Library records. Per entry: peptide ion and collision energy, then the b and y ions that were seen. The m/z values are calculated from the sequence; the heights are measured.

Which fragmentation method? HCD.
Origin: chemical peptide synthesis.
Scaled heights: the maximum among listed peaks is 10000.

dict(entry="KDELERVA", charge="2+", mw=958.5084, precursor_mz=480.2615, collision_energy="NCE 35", peaks=[
    (189.123,257,"y2"),
    (244.129,1017,"b2"),
    (345.224,1252,"y3"),
    (373.172,353,"b3"),
    (386.203,853,"b6 2+"),
    (435.738,398,"b7 2+"),
    (474.267,1816,"y4"),
    (486.256,208,"b4"),
    (587.351,2371,"y5"),
    (615.298,279,"b5"),
    (716.394,4741,"y6"),
    (771.400,138,"b6"),
    (831.421,10000,"y7")
])

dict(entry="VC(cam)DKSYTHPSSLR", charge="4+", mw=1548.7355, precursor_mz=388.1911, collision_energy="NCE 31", peaks=[
    (175.119,2151,"y1"),
    (280.164,3542,"y5 2+"),
    (288.203,177,"y2"),
    (348.693,884,"y6 2+"),
    (375.235,981,"y3"),
    (399.217,487,"y7 2+"),
    (462.267,4109,"y4"),
    (480.749,353,"y8 2+"),
    (484.230,1248,"y12 3+"),
    (524.265,1096,"y9 2+"),
    (559.320,10000,"y5"),
    (588.312,566,"y10 2+"),
    (645.826,207,"y11 2+"),
    (696.379,522,"y6"),
    (797.426,662,"y7"),
    (960.490,259,"y8"),
    (1047.522,279,"y9")
])

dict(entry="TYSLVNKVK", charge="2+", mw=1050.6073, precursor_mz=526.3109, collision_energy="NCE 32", peaks=[
    (147.113,2844,"y1"),
    (246.181,397,"y2"),
    (265.118,3438,"b2"),
    (374.276,356,"y3"),
    (394.255,1453,"y7 2+"),
    (465.234,460,"b4"),
    (475.787,1378,"y8 2+"),
    (488.319,1146,"y4"),
    (564.303,301,"b5"),
    (587.388,2136,"y5"),
    (700.472,1517,"y6"),
    (787.504,10000,"y7")
])

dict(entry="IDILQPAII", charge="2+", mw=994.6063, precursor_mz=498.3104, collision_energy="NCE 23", peaks=[
    (132.102,6621,"y1"),
    (245.186,4314,"y2"),
    (342.202,3267,"b3"),
    (413.276,6929,"y4"),
    (455.286,2546,"b4"),
    (583.345,4670,"b5"),
    (751.435,10000,"b7"),
    (864.519,2263,"b8")
])

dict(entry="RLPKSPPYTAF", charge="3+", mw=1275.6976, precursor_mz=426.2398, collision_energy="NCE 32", peaks=[
    (166.086,10000,"y1"),
    (237.123,1344,"y2"),
    (270.192,1102,"b2"),
    (340.216,1932,"b6 2+"),
    (367.245,236,"b3"),
    (388.742,670,"b7 2+"),
    (470.274,745,"b8 2+"),
    (495.340,873,"b4"),
    (520.798,728,"b9 2+"),
    (556.317,809,"b10 2+"),
    (582.372,771,"b5")
])

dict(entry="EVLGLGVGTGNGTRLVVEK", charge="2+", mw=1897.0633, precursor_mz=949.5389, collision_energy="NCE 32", peaks=[
    (147.113,3203,"y1"),
    (229.118,4700,"b2"),
    (276.155,3708,"y2"),
    (375.224,2771,"y3"),
    (399.224,3413,"b4"),
    (569.329,3247,"b6"),
    (693.889,3147,"y14 2+"),
    (778.941,3320,"y16 2+"),
    (1072.611,5205,"y10"),
    (1230.680,10000,"y12"),
    (1386.770,9531,"y14")
])

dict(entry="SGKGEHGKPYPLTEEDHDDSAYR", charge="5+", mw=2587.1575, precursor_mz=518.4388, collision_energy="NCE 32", peaks=[
    (137.081,113,"b3 2+"),
    (145.061,302,"b2"),
    (175.119,1055,"y1"),
    (273.156,267,"b3"),
    (293.487,131,"b9 3+"),
    (298.643,773,"b6 2+"),
    (327.154,161,"b7 2+"),
    (338.182,551,"y2"),
    (347.842,335,"b10 3+"),
    (380.193,4644,"b11 3+"),
    (391.201,537,"b8 2+"),
    (409.219,2235,"y3"),
    (417.888,999,"b12 3+"),
    (432.186,2423,"y7 2+"),
    (439.728,734,"b9 2+"),
    (446.513,191,"y11 3+"),
    (451.570,191,"b13 3+"),
    (459.220,608,"b5"),
    (489.699,1456,"y8 2+"),
    (496.251,2438,"y4"),
    (516.558,712,"y13 3+"),
    (521.259,4172,"b10 2+"),
    (554.221,1873,"y9 2+"),
    (569.786,440,"b11 2+"),
    (596.279,842,"b6"),
    (611.278,1996,"y5"),
    (618.742,2469,"y10 2+"),
    (626.328,711,"b12 2+"),
    (653.300,262,"b7"),
    (669.266,10000,"y11 2+"),
    (725.808,1650,"y12 2+"),
    (726.305,3706,"y6"),
    (727.322,942,"b20 3+"),
    (774.334,1016,"y13 2+"),
    (781.395,458,"b8"),
    (863.364,912,"y7"),
    (978.391,858,"y8"),
    (1041.511,206,"b10"),
    (1107.434,685,"y9"),
    (1337.524,170,"y11")
])

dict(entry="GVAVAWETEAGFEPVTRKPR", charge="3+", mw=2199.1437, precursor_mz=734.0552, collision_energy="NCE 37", peaks=[
    (157.097,6016,"b2"),
    (175.119,1931,"y1"),
    (228.134,10000,"b3"),
    (272.172,1537,"y2"),
    (327.203,684,"b4"),
    (400.267,730,"y3"),
    (427.272,2710,"y7 2+"),
    (593.838,1166,"y10 2+"),
    (629.357,3472,"y11 2+"),
    (744.402,4338,"y13 2+"),
    (808.923,3953,"y14 2+"),
    (853.537,1666,"y7"),
    (901.963,7314,"y15 2+"),
    (937.481,8867,"y16 2+"),
    (987.016,1580,"y17 2+"),
    (1022.534,1207,"y18 2+")
])

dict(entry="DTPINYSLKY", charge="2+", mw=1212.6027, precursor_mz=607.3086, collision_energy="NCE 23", peaks=[
    (182.081,404,"y1"),
    (217.082,1094,"b2"),
    (310.176,349,"y2"),
    (314.135,70,"b3"),
    (337.181,28,"y5 2+"),
    (423.260,69,"y3"),
    (427.219,108,"b4"),
    (499.271,10000,"y8 2+"),
    (510.292,191,"y4"),
    (516.772,42,"b9 2+"),
    (541.262,66,"b5"),
    (549.795,159,"y9 2+"),
    (673.356,245,"y5"),
    (704.325,151,"b6"),
    (787.398,759,"y6"),
    (791.357,26,"b7"),
    (900.483,237,"y7"),
    (904.441,184,"b8"),
    (997.535,2712,"y8"),
    (1032.536,103,"b9")
])

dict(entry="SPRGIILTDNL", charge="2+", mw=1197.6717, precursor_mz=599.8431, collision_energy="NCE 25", peaks=[
    (132.102,4121,"y1"),
    (246.145,3333,"y2"),
    (477.274,2754,"b9 2+"),
    (511.299,1539,"b5"),
    (534.296,3721,"b10 2+"),
    (575.304,1747,"y5"),
    (624.383,4790,"b6"),
    (737.467,10000,"b7"),
    (838.515,4255,"b8"),
    (953.541,7329,"b9"),
    (1067.584,2281,"b10")
])

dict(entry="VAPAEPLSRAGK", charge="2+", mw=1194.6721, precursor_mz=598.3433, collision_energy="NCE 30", peaks=[
    (147.113,114,"y1"),
    (171.113,321,"b2"),
    (204.134,29,"y2"),
    (268.166,155,"b3"),
    (275.171,23,"y3"),
    (339.203,123,"b4"),
    (364.724,230,"y7 2+"),
    (429.246,260,"y8 2+"),
    (464.764,166,"y9 2+"),
    (468.245,312,"b5"),
    (513.291,10000,"y10 2+"),
    (518.305,133,"y5"),
    (548.809,1168,"y11 2+"),
    (631.389,170,"y6"),
    (728.441,3855,"y7"),
    (857.484,908,"y8"),
    (928.521,614,"y9"),
    (1025.574,955,"y10")
])

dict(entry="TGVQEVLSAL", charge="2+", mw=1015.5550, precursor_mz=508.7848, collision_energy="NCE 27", peaks=[
    (132.102,10000,"y1"),
    (159.076,4036,"b2"),
    (203.139,6572,"y2"),
    (258.145,847,"b3"),
    (290.171,2460,"y3"),
    (386.203,1012,"b4"),
    (403.255,1230,"y4"),
    (515.246,2705,"b5"),
    (614.314,6123,"b6"),
    (727.398,2761,"b7"),
    (814.430,1306,"b8"),
    (885.468,799,"b9")
])

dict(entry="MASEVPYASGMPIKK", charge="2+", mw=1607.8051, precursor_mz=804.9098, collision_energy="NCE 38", peaks=[
    (147.113,1274,"y1"),
    (203.085,4211,"b2"),
    (275.208,3005,"y2"),
    (290.117,3062,"b3"),
    (388.292,492,"y3"),
    (419.159,2085,"b4"),
    (485.345,8081,"y4"),
    (616.385,428,"y5"),
    (673.407,954,"y6"),
    (760.439,1232,"y7"),
    (831.476,1221,"y8"),
    (994.539,1177,"y9"),
    (1091.592,10000,"y10"),
    (1190.660,500,"y11")
])

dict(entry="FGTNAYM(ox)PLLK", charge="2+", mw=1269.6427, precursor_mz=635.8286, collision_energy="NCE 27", peaks=[
    (147.113,3235,"y1"),
    (205.097,3315,"b2"),
    (260.197,2013,"y2"),
    (306.145,2180,"b3"),
    (470.334,7852,"y4"),
    (483.260,581,"y8 2+"),
    (491.225,1517,"b5"),
    (533.784,816,"y9 2+"),
    (617.369,3230,"y5"),
    (780.432,10000,"y6"),
    (851.470,5244,"y7"),
    (965.512,3770,"y8"),
    (1066.560,954,"y9"),
    (1123.582,1960,"y10"),
    (1124.544,1230,"b10")
])